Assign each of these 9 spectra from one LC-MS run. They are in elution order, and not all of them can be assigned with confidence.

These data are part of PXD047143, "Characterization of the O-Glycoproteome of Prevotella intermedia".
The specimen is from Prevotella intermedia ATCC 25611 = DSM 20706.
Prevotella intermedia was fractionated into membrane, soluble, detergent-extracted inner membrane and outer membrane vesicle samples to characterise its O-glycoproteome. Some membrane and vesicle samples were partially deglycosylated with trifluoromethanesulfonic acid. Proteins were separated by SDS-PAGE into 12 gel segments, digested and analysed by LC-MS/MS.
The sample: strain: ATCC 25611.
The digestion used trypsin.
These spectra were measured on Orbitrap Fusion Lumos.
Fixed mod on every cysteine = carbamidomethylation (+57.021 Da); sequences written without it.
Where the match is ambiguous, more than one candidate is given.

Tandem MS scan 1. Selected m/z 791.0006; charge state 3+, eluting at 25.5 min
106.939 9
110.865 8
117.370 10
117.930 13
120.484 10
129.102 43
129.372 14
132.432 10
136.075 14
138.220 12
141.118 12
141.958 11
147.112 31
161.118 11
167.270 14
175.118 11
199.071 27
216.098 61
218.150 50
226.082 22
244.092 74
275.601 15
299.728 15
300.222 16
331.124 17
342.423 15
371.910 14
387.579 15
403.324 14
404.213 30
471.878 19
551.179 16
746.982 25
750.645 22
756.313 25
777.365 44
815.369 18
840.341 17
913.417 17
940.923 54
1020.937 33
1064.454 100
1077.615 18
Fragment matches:
1064.454: y18²⁺
244.092: b2
216.098: a2
940.923: y16²⁺
218.150: y2
777.365: y7
129.102: y1-H2O
1020.937: y17²⁺
147.112: y1
404.213: y4
226.082: b2-H2O
815.369: y13²⁺
331.124: b3
136.075: imm. Y
Proposed peptides: {"NESCGGHFREEYQTE(me)EGEAK": 0.20, "NESCGGHFREEYQTEE(me)GEAK": 0.20}
Localization is not certain.

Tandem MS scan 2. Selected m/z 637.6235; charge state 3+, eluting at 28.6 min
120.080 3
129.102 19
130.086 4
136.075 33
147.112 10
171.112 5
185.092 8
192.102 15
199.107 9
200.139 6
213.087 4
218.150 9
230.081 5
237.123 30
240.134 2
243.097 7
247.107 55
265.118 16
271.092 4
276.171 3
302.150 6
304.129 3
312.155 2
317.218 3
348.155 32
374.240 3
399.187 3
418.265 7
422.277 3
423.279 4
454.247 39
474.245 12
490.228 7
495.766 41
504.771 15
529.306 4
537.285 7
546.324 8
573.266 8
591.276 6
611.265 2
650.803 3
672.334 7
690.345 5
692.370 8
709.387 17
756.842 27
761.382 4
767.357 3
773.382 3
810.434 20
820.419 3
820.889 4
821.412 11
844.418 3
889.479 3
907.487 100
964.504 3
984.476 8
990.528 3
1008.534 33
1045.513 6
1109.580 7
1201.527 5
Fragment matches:
136.075: imm. Y
756.842: y12²⁺
129.102: y1-H2O
821.412: y6
147.112: y1
984.476: y7
692.370: y5
243.097: a2
1201.527: y9
820.889: y13²⁺
271.092: b2
130.086: y1-NH3
529.306: y4
650.803: y10²⁺
767.357: b7
399.187: b3
611.265: b5
Proposed peptides: {"(+26)-DEKPDVGCYEYRPEK": 0.70}

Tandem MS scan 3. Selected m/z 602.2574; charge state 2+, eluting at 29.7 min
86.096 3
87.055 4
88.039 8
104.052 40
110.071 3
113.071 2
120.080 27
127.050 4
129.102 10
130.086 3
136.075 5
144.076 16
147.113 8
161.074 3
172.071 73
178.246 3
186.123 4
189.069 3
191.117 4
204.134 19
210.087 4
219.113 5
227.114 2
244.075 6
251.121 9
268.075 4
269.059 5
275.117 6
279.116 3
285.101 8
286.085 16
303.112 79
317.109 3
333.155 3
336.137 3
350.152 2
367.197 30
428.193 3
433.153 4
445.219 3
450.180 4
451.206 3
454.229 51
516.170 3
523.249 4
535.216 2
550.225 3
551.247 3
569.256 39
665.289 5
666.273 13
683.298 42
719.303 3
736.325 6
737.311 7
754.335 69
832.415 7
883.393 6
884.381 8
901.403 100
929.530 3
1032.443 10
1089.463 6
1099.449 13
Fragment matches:
901.403: y8
303.112: b3
172.071: b2
754.335: y7
454.229: y4
683.298: y6
104.052: imm. M
569.256: y5
367.197: y3
120.080: imm. F
204.134: y2
144.076: a2
286.085: b3-NH3
666.273: y6-NH3
129.102: y1-H2O
1032.443: y9
251.121: int MF-CO
285.101: b3-H2O
147.113: y1
884.381: y8-NH3
737.311: y7-NH3
883.393: y8-H2O
1089.463: y10
275.117: a3
736.325: y7-H2O
665.289: y6-H2O
219.113: int FA
136.075: imm. Y
186.123: y2-H2O
433.153: b4-NH3
87.055: a1
191.117: int FA-CO
450.180: b4
451.206: y8²⁺
551.247: y5-H2O
279.116: int MF
161.074: int GM-CO
189.069: int GM
336.137: int GMF
317.109: int NN(deam)S
130.086: y1-NH3
333.155: int FAN
350.152: int MFA
Proposed peptides: {"NGMFANN(deam)SYGK": 0.95}
Formula: C51H74N14O18S

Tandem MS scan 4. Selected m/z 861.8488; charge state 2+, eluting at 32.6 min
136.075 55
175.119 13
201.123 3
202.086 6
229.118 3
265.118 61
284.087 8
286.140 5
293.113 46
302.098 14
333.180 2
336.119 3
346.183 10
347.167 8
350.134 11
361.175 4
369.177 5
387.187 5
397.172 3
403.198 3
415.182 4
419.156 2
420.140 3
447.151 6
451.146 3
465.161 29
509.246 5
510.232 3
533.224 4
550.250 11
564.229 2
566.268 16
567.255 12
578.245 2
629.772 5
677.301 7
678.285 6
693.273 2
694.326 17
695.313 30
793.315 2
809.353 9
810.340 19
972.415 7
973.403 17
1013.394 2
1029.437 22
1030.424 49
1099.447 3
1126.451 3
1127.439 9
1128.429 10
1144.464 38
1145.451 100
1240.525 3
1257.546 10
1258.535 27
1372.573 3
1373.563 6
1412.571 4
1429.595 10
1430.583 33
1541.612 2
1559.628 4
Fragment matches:
1145.451: y10
265.118: a2
136.075: imm. Y
1030.424: y9
293.113: b2
1430.583: y13
695.313: y6
465.161: b4
1258.535: y11
810.340: y7
973.403: y8
302.098: int EGD
175.119: y1
567.255: y5
350.134: b3
550.250: a5
1128.429: y10-NH3
1127.439: y10-H2O
347.167: y3
284.087: int EGD-H2O
1373.563: y12
678.285: y6-NH3
447.151: b4-H2O
286.140: int GDL
629.772: y11²⁺
1412.571: y13-H2O
415.182: int EGDL
1559.628: y14
451.146: int DGYD
510.232: y4
1240.525: y11-H2O
336.119: int DGY
229.118: int DL
201.123: int DL-CO
578.245: b5
1541.612: y14-H2O
793.315: y7-NH3
693.273: b6
564.229: y10-H2O²⁺
1013.394: y9-NH3
Proposed peptides: {"YEGDLDGYDQGYGN(deam)R": 0.80, "YEGDLDGYDQ(deam)GYGNR": 0.15}
Localization is not certain.

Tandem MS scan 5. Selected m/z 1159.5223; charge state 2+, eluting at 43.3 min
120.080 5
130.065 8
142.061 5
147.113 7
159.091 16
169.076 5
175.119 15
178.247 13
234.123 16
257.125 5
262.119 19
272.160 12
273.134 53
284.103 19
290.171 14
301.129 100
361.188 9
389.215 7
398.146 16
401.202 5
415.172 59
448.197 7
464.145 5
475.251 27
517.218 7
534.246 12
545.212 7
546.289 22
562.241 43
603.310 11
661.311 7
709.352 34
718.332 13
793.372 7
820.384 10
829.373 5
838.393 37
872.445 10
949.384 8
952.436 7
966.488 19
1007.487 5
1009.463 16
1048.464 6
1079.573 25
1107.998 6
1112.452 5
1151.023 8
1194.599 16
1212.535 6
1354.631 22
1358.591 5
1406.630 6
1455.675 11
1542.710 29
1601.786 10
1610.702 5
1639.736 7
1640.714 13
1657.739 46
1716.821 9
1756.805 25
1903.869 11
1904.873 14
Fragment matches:
301.129: b2
415.172: b3
273.134: a2
1657.739: y14
562.241: b4
838.393: y7
709.352: y6
1542.710: y13
475.251: y4
1756.805: y15
1079.573: y9
1354.631: y11
546.289: y5
284.103: b2-NH3
262.119: int NF
966.488: y8
234.123: int NF-CO
1009.463: y17²⁺
398.146: b3-NH3
159.091: imm. W
1194.599: y10
1904.873: y16 isotope
290.171: y2
1640.714: y14-NH3
272.160: y2-H2O
534.246: a4
1455.675: y12
1903.869: y16
820.384: y7-H2O
361.188: int NFV
1639.736: y14-H2O
545.212: b4-NH3
147.113: y1
661.311: b5
952.436: y16²⁺
448.197: int WNF
829.373: y14²⁺
401.202: y3-NH3
257.125: int AGQ
120.080: imm. F
464.145: int DSTC
Proposed peptides: {"NWNFVDSTCDLKEYAGQE(me)K": 0.90}
Formula: C101H148N26O35S

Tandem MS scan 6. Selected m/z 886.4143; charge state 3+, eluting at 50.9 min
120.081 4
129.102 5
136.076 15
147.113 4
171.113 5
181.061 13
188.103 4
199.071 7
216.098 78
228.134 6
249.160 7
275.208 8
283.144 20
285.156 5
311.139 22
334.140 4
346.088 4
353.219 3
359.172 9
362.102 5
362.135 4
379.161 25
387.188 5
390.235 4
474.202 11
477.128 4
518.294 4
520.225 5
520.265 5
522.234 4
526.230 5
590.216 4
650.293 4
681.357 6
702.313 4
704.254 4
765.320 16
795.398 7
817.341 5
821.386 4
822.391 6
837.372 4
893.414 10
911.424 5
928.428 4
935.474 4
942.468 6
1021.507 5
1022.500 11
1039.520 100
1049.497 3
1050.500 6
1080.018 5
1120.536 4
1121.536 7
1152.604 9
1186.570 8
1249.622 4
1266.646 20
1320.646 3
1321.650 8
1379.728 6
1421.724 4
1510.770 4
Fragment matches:
1039.520: y8
216.098: b2
379.161: b3
311.139: int YF
283.144: int YF-CO
1266.646: y10
765.320: int PFNYQD
136.076: imm. Y
1022.500: y8-NH3
474.202: int YFY
1152.604: y9
359.172: int MIN
275.208: y2
795.398: y6
199.071: b2-NH3
681.357: y5
228.134: int IN
1379.728: y11
942.468: y7
1021.507: y8-H2O
526.230: b4
520.265: y8²⁺
129.102: y1-H2O
362.102: int N(deam)DM
390.235: y3
522.234: int PFNY
120.081: imm. F
346.088: int DN(deam)D
477.128: int DN(deam)DM
1510.770: y12
362.135: b3-NH3
1249.622: y10-NH3
928.428: y15²⁺
147.113: y1
518.294: y4
650.293: int PFNYQ
188.103: a2
Proposed peptides: {"SQYFYIDN(deam)DMINIPFNYQDKK": 0.80, "SQYFYIDNDMINIPFNYQDKK selected as M+1": 0.10}
The 1 Da shift has two readings: isotope or deamidation.

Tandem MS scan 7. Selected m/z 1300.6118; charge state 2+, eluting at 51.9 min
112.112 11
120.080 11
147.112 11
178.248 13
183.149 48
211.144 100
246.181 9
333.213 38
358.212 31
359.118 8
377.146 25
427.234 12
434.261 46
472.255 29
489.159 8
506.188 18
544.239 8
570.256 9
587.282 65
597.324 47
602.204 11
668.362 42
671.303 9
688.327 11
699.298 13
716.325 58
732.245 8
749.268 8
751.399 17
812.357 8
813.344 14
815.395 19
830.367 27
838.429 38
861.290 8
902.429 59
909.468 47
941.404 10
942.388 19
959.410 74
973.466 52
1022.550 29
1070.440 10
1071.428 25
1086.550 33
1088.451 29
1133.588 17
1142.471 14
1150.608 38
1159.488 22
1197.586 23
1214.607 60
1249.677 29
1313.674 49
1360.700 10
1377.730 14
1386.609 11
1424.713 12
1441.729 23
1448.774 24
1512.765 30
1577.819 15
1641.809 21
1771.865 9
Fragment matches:
211.144: b2
959.410: b8
587.282: b5
1214.607: y11
902.429: y8
716.325: b6
973.466: y9
1313.674: y12
183.149: a2
909.468: y9-CH4SO
597.324: y5
434.261: y4
668.362: y6
333.213: y3
838.429: y8-CH4SO
1150.608: y11-CH4SO
1086.550: y10
358.212: b3
1512.765: y14
472.255: b4
1022.550: y10-CH4SO
1249.677: y12-CH4SO
1088.451: b9
830.367: b7
377.146: int FND
1071.428: b9-NH3
1448.774: y14-CH4SO
1197.586: y11-NH3
1441.729: y13
1159.488: b10
1641.809: y15
942.388: b8-NH3
815.395: y7
506.188: int FNDE
751.399: y7-CH4SO
1577.819: y15-CH4SO
813.344: b7-NH3
1377.730: y13-CH4SO
1142.471: b10-NH3
699.298: b6-NH3
1424.713: y13-NH3
147.112: y1
112.112: a1
1386.609: b12
120.080: imm. F
688.327: a6
941.404: b8-H2O
1070.440: b9-H2O
570.256: b5-NH3
246.181: y2
812.357: b7-H2O
359.118: int NDE
Proposed peptides: {"(+26)-LAFNDENEEAQVQLASM(ox)AYTSVK": 0.65}

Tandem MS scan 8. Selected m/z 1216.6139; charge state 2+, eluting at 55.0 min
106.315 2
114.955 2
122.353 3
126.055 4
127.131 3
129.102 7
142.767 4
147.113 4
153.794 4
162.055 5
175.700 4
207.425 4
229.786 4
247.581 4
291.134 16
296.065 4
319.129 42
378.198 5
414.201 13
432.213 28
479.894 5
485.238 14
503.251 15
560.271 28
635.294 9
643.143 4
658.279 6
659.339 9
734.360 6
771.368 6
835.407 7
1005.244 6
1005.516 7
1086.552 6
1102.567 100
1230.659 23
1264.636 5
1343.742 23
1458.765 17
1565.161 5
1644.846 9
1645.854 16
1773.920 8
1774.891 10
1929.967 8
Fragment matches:
1102.567: y11
319.129: b2
560.271: b5
432.213: b3
1343.742: y13
1230.659: y12
1458.765: y14
291.134: a2
1645.854: y15 isotope
503.251: b4
485.238: b4-H2O
414.201: b3-H2O
635.294: y6
659.339: b6
1644.846: y15
1929.967: y18
1005.516: y10
835.407: y8
734.360: y7
Proposed peptides: {"(+26)-EYLAGVEWDIKPGITVSMGGQR": 0.90}

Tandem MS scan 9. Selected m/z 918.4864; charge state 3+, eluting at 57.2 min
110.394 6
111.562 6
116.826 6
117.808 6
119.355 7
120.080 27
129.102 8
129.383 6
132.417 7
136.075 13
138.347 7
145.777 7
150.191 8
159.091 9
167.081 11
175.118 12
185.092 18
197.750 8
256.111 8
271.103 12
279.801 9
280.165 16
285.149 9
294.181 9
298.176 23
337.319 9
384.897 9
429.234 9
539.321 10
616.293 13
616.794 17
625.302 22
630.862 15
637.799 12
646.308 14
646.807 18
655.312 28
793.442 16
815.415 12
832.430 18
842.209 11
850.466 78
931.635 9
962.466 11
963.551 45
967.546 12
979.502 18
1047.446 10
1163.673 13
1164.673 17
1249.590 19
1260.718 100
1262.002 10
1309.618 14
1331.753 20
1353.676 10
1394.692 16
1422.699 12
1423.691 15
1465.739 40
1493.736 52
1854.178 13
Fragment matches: no ion series assigned
Proposed peptides: no confident match